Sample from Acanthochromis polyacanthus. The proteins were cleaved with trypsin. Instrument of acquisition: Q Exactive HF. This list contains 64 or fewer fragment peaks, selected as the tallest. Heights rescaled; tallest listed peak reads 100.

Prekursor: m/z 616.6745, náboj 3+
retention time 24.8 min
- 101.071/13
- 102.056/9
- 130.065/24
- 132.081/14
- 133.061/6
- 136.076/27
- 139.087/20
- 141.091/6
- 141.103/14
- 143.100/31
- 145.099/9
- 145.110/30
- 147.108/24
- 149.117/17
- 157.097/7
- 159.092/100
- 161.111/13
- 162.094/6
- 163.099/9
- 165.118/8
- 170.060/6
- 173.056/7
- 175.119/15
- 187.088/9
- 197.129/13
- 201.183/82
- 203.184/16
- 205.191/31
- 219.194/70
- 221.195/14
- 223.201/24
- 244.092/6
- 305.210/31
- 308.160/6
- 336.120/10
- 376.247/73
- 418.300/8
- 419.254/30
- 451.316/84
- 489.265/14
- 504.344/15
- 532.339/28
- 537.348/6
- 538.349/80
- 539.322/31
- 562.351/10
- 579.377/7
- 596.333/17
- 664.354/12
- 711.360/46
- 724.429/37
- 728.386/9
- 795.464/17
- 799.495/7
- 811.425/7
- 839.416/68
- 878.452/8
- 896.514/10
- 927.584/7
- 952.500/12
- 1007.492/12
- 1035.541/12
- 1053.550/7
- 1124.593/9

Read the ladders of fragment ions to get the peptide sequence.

The precursor's neutral mass is 1847.002 Da, given m/z 616.6745 and charge 3+.

Series: y; read from: C-terminus; start: water plus a proton (19.018):
y1 451.316: +432.298 = K(+304.21)
y2 538.349: +87.033 = S
y3 724.429: +186.080 = W
y4 795.464: +71.035 = A
y5 896.514: +101.050 = T
From the last y ion to the whole peptide (MH+): 951.49 = residues left unassigned

The b ions, taken from the N-terminus, build up from a proton (1.007):
b1 376.247: +375.240 = A with the terminal +304.21
b3 596.333: +220.086 = possibly G + Y (order not shown)
b4 711.360: +115.027 = D
b5 839.416: +128.056 = Q
b6 952.500: +113.084 = L/I
b7 1053.550: +101.050 = T
b8 1124.593: +71.043 = A
Interval from the last b ion to the full peptide (MH+ less H2O): 705.41 = residues left unassigned

From these steps alone: [+304.2054]-A[220.086 Da]DQLTAWSK[+304.2054]. Read L as L or I.

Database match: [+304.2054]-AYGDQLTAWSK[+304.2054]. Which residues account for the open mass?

220.086 Da is YG, whose residues add up to 220.085.
The whole peptide comes to 1847.004 Da, against 1847.002 measured.

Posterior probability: 0.99
Labelled peaks:
imm(Q)	101.071
imm(Y)	136.076
imm(W)	159.092
int GD	173.056
int DQ	244.092
whole tag	305.210
int YGD	336.120
b1	376.247
y1	451.316
y2	538.349
b3	596.333
b4	711.360
y3	724.429
y4	795.464
a5	811.425
b5	839.416
y5	896.514
b6	952.500
b7-H2O	1035.541
b7	1053.550
b8	1124.593